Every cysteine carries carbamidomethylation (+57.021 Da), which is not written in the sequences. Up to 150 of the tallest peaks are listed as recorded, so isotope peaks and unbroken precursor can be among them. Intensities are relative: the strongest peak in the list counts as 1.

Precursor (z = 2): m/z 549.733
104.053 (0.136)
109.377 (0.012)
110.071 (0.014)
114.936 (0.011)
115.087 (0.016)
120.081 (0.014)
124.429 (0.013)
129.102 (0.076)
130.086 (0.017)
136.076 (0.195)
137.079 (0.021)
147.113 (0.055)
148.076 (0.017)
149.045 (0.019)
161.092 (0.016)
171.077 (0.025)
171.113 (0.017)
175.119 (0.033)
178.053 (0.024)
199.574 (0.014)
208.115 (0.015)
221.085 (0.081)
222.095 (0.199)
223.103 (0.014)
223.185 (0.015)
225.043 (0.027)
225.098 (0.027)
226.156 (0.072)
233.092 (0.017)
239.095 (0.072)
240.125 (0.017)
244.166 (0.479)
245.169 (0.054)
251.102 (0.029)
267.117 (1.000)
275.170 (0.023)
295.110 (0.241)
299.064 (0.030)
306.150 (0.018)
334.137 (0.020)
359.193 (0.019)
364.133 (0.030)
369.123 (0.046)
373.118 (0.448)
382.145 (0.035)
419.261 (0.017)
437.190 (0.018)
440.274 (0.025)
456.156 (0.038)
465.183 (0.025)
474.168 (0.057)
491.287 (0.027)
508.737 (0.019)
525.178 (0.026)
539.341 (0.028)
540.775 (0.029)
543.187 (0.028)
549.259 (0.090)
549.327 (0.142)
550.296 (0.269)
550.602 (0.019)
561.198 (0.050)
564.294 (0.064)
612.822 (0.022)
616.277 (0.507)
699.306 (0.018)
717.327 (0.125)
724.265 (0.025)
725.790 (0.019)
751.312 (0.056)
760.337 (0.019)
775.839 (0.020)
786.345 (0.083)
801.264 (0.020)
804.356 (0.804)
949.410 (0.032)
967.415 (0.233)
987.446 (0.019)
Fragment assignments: 147.11 is y1, 244.17 is y2, 359.19 is y3, 616.28 is y5, 717.33 is y6, 804.36 is y7, 967.42 is y8, 295.11 is b2, 382.15 is b3, 129.10 is y1-18, 130.09 is y1-17, 226.16 is y2-18, 786.35 is y7-18, 949.41 is y8-18, 364.13 is b3-18, 465.18 is b4-18, 267.12 is a2, 233.09 is YS-18 internal, 251.10 is YS internal, 373.12 is PCD internal, 474.17 is TPCD internal, 104.05 is Imm-M, 136.08 is Imm-Y, 137.08 is Imm-Y M+1, 245.17 is y2 M+1
ID: MYSTPCDPK [almost certain]
Mods: only the fixed ones
Theoretical neutral mass: 1097.4522 Da
Bonds covered: 7 of 8
Protein match: Protein mono-ADP-ribosyltransferase PARP9 (PARP9, Q8IXQ6)
Neutral mass: 1097.451 Da

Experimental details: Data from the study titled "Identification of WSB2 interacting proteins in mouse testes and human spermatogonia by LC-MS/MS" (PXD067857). The study covers Homo sapiens and Mus musculus. Recorded for this sample: material: spermatogonia cell line lysate; treatment: anti-WSB2 pull-down. Peptides were produced with trypsin as the protease. Measured on Orbitrap Fusion Lumos. The software merged each recognised isotope cluster into one peak at charge 1.